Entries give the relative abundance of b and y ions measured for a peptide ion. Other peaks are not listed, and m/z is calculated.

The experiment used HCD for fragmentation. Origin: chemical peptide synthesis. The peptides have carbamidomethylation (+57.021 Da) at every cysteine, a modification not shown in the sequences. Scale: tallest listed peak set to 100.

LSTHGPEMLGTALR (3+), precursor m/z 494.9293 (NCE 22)
175.119[1] "y1"
201.123[2] "b2"
230.648[2] "y4^2"
259.158[2] "y5^2"
288.203[3] "y2"
315.700[6] "y6^2"
359.240[9] "y3"
361.677[5] "b7^2"
381.221[1] "y7^2"
427.197[21] "b8^2"
445.742[3] "y8^2"
460.288[16] "y4"
483.739[10] "b9^2"
512.250[4] "b10^2"
517.309[100] "y5"
630.393[23] "y6"
641.832[5] "y12^2"
685.348[13] "y13^2"
722.347[15] "b7"
761.434[3] "y7"
853.387[47] "b8"
966.471[5] "b9"
1023.493[1] "b10"

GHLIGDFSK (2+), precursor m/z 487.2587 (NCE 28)
147.113[11] "y1"
195.088[100] "b2"
234.145[9] "y2"
308.172[53] "b3"
381.213[20] "y3"
414.206[1] "b8^2"
421.256[9] "b4"
458.748[13] "y8^2"
496.240[3] "y4"
553.262[28] "y5"
593.304[11] "b6"
666.346[52] "y6"
740.373[4] "b7"
779.430[71] "y7"
827.405[4] "b8"

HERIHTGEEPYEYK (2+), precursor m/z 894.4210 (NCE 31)
147.113[14] "y1"
267.109[9] "b2"
310.176[59] "y2"
423.210[14] "b3"
439.219[14] "y3"
480.736[7] "b8^2"
536.294[6] "b4"
545.257[26] "b9^2"
593.784[19] "b10^2"
602.282[5] "y4"
673.353[28] "b5"
675.315[22] "b11^2"
699.335[58] "y5"
739.837[100] "b12^2"
761.370[6] "y12^2"
774.401[7] "b6"
821.368[43] "b13^2"
825.892[7] "y13^2"
828.377[7] "y6"
960.465[24] "b8"
1014.441[7] "y8"
1089.507[78] "b9"
1115.489[9] "y9"
1186.560[3] "b10"
1252.548[4] "y10"
1349.623[13] "b11"
1365.632[3] "y11"
1478.666[29] "b12"
1521.733[5] "y12"

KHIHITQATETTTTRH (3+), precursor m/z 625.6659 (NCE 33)
156.077[51] "y1"
257.640[4] "y4^2"
266.161[17] "b2"
308.164[11] "y5^2"
312.178[6] "y2"
315.198[10] "b5^2"
358.688[12] "y6^2"
365.722[7] "b6^2"
379.245[25] "b3"
413.226[19] "y3"
423.209[5] "y7^2"
429.751[34] "b7^2"
465.269[46] "b8^2"
473.733[9] "y8^2"
514.273[51] "y4"
515.793[30] "b9^2"
516.304[39] "b4"
580.315[31] "b10^2"
615.321[70] "y5"
623.805[10] "y11^2"
629.388[21] "b5"
630.838[10] "b11^2"
680.347[10] "y12^2"
681.362[5] "b12^2"
716.369[100] "y6"
730.436[14] "b6"
748.876[32] "y13^2"
805.418[19] "y14^2"
845.411[65] "y7"
858.494[10] "b7"
860.460[9] "b15^2"
873.948[15] "y15^2"
929.532[16] "b8"
946.459[50] "y8"
1017.496[23] "y9"
1159.622[5] "b10"
1246.602[5] "y11"

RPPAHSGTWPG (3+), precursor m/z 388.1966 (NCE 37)
173.092[100] "y2"
254.161[8] "b2"
280.159[39] "b5^2"
323.675[32] "b6^2"
352.185[18] "b7^2"
422.251[61] "b4"
559.310[24] "b5"
703.363[10] "b7"
804.411[9] "b8"